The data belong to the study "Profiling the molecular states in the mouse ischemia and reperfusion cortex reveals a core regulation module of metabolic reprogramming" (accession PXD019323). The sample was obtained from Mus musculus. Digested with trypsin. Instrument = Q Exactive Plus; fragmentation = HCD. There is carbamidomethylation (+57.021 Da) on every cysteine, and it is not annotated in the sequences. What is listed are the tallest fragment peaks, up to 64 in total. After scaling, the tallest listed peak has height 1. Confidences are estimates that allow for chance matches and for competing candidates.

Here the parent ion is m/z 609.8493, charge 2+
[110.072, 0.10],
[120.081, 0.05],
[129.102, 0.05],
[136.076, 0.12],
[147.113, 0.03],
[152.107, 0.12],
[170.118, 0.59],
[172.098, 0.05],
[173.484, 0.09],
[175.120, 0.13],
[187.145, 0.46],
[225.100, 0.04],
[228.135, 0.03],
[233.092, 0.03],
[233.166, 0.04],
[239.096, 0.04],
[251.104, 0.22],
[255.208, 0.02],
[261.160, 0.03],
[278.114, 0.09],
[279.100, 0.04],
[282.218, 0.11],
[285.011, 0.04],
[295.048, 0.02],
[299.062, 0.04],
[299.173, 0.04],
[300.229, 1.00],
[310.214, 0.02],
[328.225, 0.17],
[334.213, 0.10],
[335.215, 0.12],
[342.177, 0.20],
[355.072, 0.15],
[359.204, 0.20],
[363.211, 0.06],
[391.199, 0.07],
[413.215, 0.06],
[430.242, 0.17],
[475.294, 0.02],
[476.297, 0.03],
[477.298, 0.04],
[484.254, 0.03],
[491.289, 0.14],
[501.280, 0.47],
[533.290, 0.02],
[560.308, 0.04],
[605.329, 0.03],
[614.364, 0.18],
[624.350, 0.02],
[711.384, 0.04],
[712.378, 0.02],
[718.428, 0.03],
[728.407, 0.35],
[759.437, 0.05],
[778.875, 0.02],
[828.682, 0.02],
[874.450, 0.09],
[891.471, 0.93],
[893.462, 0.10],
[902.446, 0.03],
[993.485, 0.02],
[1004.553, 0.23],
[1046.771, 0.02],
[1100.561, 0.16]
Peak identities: 175.12 is y1 +R; 359.20 is y3 +PS; 430.24 is y4 +A; 501.28 is y5 +A; 614.36 is y6 +I; 728.41 is y7 +N; 891.47 is y8 +Y; 1004.55 is y9 +L; 328.23 is b2 +K[hydroxyisobutyryl]L; 491.29 is b3 +Y; 605.33 is b4 +N; 342.18 is y3-NH3; 413.22 is y4-NH3; 484.25 is y5-NH3; 299.17 is y6-NH3++; 711.38 is y7-NH3; 874.45 is y8-NH3; 310.21 is b2-H2O; 187.15 is a1; 300.23 is a2; 228.14 is int NI; 278.11 is int YN; 391.20 is int LYN; 136.08 is imm Y
Proposed peptide: K[hydroxyisobutyryl]LYNIAAPSR
Chance of being right: 0.90
Chemical formula: C55H91N15O16
Theoretical neutral mass: 1217.6768 Da
Matched intensity: 65%
Organism: Mus musculus
Order not shown by the fragments: P8-S9